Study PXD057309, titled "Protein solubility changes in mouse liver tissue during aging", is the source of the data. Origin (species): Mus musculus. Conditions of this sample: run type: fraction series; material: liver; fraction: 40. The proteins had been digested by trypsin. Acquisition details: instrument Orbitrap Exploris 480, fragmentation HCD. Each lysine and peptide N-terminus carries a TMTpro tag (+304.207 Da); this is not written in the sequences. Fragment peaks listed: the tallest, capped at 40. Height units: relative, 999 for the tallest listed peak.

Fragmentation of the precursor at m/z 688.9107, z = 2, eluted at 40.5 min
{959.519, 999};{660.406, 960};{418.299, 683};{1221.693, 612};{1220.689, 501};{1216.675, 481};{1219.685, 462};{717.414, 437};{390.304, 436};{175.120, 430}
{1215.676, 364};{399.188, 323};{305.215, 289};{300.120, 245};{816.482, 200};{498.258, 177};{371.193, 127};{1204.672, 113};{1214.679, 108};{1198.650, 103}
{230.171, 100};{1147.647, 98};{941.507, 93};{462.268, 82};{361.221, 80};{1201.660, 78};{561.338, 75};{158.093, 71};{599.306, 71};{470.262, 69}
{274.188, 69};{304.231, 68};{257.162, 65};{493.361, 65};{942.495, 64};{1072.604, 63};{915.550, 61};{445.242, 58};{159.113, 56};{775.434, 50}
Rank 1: LPSDVVTSVR
Probability correct: 0.99
Other candidates: -
Molecular formula: C54[13C]7H106N14[15N]2O19 | Share of listed intensity explained: 63% | Backbone bonds with an ion: 8 of 9 | Protein: Ornithine aminotransferase, mitochondrial (Oat, P29758) | Position in protein: 363-372 | Organism: Mus musculus | Order taken from the database: P2-S3
Matched peaks: 158.093 y1-NH3, 175.120 y1, 257.162 y2-NH3, 274.188 y2, 300.120 int. PSD, 305.215 cleaved tag, 361.221 y3, 390.304 a1, 399.188 int. PSDV, 418.299 b1, 445.242 y4-NH3, 462.268 y4, 498.258 int. PSDVV, 561.338 y5, 599.306 int. PSDVVT, 660.406 y6, 717.414 b4, 775.434 y7, 816.482 b5, 915.550 b6, 941.507 y9-H2O, 942.495 y9-NH3, 959.519 y9